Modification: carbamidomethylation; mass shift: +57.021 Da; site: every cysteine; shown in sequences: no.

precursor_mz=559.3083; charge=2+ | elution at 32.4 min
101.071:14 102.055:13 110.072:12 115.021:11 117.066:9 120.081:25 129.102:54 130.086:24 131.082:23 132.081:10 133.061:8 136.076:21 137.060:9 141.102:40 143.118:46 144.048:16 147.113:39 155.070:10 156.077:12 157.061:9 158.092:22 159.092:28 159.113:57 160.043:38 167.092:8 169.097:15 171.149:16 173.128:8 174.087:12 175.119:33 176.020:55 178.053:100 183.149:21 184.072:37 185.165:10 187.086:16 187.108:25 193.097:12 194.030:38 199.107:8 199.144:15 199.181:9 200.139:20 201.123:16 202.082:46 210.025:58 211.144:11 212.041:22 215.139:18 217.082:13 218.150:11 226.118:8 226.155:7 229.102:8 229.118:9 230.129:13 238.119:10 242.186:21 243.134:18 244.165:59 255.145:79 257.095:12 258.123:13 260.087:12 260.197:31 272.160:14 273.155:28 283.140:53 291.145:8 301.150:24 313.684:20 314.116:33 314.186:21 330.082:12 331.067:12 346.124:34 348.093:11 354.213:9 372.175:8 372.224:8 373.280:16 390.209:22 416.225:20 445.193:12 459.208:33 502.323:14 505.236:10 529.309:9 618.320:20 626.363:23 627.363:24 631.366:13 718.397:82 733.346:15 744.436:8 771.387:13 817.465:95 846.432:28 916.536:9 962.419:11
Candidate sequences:
#1 GGSVVSEELLK (confidence 0.99)
Modifications: none
Cleavages seen: 8 of 10
Fragment matches:
102.055: E immonium
129.102: y1-H2O
130.086: y1-NH3
147.113: y1
174.087: a3
184.072: b3-H2O
202.082: b3
242.186: y2-H2O
260.197: y2
273.155: a4
283.140: b4-H2O
301.150: b4
346.124: internal SEE
372.175: internal EEL
373.280: y3
445.193: internal VSEE
459.208: internal SEEL
502.323: y4
631.366: y5
718.397: y6
817.465: y7
916.536: y8

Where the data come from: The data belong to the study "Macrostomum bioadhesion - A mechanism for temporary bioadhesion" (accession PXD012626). Origin (species): Macrostomum lignano. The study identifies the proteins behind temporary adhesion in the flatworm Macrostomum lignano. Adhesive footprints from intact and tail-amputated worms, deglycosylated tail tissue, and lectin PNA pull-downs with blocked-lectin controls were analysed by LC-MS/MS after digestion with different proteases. Sample details: strain: DV1; material: adhesive footprints. Digestion: trypsin. These are HCD spectra acquired on Q Exactive.